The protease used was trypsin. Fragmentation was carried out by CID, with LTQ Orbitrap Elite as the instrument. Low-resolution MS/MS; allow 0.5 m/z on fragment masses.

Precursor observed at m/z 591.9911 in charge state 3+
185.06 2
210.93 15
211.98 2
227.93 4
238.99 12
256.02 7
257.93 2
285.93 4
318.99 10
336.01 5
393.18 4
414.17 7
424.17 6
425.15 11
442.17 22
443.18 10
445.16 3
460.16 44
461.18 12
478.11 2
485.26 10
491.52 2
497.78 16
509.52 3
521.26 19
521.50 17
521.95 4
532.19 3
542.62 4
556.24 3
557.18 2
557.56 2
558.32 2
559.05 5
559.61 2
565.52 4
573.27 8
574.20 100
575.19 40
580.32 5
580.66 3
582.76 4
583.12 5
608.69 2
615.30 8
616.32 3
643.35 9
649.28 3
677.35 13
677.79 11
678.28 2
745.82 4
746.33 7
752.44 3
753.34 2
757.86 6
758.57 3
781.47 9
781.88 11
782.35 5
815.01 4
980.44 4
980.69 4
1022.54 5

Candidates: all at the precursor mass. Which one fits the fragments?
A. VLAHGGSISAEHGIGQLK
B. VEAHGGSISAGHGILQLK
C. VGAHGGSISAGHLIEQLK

Option A. How many b and y ions does each candidate match? 14 for A, 3 for B and 5 for C.

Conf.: 99%
Peak annotations: {"445.16": "y4", "615.30": "y6", "752.44": "y7", "677.35": "y14²⁺", "497.78": "y15³⁺", "781.88": "y16²⁺", "521.26": "y16³⁺", "1022.54": "b11", "580.32": "b12²⁺", "757.86": "b16²⁺", "460.16": "b5-H2O", "461.18": "b5-H2O isotope", "616.32": "y6 isotope"}